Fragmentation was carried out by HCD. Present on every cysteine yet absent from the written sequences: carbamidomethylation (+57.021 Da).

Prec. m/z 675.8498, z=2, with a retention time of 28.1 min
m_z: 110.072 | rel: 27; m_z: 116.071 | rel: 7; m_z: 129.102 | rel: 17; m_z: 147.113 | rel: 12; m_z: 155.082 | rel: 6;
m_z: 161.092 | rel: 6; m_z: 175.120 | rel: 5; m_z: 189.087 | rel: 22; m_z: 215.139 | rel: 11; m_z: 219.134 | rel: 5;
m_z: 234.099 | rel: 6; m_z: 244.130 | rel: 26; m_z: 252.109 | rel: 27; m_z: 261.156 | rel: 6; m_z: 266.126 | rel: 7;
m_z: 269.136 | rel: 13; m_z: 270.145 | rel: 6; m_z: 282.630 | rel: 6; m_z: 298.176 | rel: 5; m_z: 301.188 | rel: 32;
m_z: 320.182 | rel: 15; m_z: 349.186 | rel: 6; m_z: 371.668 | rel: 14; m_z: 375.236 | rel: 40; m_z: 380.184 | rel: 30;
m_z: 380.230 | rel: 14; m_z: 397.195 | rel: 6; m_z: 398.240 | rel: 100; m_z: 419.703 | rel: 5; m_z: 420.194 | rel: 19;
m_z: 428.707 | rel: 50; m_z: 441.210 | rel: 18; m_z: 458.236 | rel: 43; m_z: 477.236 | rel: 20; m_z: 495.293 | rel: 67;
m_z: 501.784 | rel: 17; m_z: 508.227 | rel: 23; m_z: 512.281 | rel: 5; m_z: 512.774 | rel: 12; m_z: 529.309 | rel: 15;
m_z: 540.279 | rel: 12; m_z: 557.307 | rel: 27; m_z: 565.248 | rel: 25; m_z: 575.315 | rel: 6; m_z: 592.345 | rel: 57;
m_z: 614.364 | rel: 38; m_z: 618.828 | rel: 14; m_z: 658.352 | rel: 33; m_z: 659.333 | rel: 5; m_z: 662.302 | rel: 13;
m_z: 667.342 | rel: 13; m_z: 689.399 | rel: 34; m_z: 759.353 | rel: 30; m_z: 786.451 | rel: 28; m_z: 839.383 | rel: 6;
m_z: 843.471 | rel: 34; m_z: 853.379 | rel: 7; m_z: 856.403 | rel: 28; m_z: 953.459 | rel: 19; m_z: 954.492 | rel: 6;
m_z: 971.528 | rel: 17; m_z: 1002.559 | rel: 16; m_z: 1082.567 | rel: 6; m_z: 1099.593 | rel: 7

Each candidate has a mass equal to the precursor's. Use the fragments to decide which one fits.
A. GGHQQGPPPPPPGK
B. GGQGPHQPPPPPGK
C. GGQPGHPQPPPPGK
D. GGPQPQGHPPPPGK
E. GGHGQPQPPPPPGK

GGHQQGPPPPPPGK, candidate A.

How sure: high
Fragment matches:
m/z 147.113: y1
m/z 301.188: y3
m/z 398.240: y4
m/z 495.293: y5
m/z 592.345: y6
m/z 689.399: y7
m/z 786.451: y8
m/z 843.471: y9
m/z 971.528: y10
m/z 1099.593: y11
m/z 618.828: y12²⁺
m/z 252.109: b3
m/z 508.227: b5
m/z 565.248: b6
m/z 662.302: b7
m/z 759.353: b8
m/z 380.184: b8²⁺
m/z 856.403: b9
m/z 428.707: b9²⁺
m/z 953.459: b10
m/z 477.236: b10²⁺
m/z 129.102: y1-H2O
m/z 380.230: y4-H2O
m/z 575.315: y6-NH3
m/z 1082.567: y11-NH3
m/z 234.099: b3-H2O
m/z 371.668: b8-NH3²⁺
m/z 839.383: b9-NH3
m/z 419.703: b9-H2O²⁺
m/z 420.194: b9-NH3²⁺
m/z 667.342: precursor-NH3²⁺
m/z 155.082: int GP
m/z 266.126: int HQ
m/z 349.186: int GPPP
m/z 110.072: Imm-H